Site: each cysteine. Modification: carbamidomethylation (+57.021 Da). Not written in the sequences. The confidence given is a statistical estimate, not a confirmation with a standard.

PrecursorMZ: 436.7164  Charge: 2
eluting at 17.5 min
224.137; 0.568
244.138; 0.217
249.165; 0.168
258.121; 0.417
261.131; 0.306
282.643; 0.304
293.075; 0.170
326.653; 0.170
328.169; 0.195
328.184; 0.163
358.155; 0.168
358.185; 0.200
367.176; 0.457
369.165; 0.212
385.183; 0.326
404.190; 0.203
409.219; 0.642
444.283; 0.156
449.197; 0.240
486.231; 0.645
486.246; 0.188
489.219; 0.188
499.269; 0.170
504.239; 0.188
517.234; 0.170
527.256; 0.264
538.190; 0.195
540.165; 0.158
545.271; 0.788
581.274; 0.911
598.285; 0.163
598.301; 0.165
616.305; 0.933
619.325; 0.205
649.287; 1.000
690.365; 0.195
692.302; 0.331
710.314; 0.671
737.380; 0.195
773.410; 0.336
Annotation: y5 545.27; y6 616.31; y5-H2O 527.26; y6-H2O 598.30
Sequence: AGAGAPSADR
Estimated probability: 0.60

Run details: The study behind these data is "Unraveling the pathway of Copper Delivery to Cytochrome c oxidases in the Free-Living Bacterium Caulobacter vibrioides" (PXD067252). The sample was prepared from Caulobacter vibrioides NA1000. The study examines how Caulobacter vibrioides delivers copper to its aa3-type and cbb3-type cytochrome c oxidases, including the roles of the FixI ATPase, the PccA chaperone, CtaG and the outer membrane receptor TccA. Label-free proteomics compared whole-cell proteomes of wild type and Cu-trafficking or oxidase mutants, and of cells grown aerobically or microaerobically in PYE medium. Recorded for this sample: strain: NA1000; material: whole cells. The sample was digested using trypsin. Spectra from timsTOF Pro.